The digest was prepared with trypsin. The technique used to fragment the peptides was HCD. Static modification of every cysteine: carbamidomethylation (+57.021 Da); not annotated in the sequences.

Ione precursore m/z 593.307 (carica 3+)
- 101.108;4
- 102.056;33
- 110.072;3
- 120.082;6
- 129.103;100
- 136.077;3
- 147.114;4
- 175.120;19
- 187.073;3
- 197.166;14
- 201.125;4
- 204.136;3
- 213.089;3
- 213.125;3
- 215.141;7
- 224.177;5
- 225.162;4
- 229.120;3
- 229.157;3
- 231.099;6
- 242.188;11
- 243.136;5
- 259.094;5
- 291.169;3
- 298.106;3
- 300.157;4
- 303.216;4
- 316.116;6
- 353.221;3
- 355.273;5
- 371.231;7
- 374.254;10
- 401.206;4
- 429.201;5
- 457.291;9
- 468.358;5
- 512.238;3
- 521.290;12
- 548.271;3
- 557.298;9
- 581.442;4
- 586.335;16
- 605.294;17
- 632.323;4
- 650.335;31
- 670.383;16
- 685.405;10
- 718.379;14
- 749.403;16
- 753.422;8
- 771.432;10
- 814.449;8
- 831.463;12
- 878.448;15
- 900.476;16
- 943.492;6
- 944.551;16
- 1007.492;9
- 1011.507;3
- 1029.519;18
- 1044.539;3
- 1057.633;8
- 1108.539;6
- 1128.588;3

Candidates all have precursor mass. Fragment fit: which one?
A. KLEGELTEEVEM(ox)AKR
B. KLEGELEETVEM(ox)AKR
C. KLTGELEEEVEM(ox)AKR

The answer is KLEGELTEEVEM(ox)AKR, option A.

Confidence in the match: very strong, 99%
Fragment matches: 175.120 -> y1, 303.216 -> y2, 374.254 -> y3, 521.290 -> y4, 650.335 -> y5, 749.403 -> y6, 878.448 -> y7, 1007.492 -> y8, 1108.539 -> y9, 242.188 -> b2, 371.231 -> b3, 557.298 -> b5, 670.383 -> b6, 771.432 -> b7, 900.476 -> b8, 1029.519 -> b9, 1128.588 -> b10, 457.291 -> y4-CH4SO, 586.335 -> y5-CH4SO, 632.323 -> y5-H2O, 685.405 -> y6-CH4SO, 814.449 -> y7-CH4SO, 943.492 -> y8-CH4SO, 1044.539 -> y9-CH4SO, 224.177 -> b2-H2O, 225.162 -> b2-NH3, 353.221 -> b3-H2O, 753.422 -> b7-H2O, 1011.507 -> b9-H2O, 101.108 -> a1, 298.106 -> internal EGE-H2O, 300.157 -> internal LEG, 316.116 -> internal EGE, 401.206 -> internal GELT, 429.201 -> internal LEGE, 102.056 -> E immonium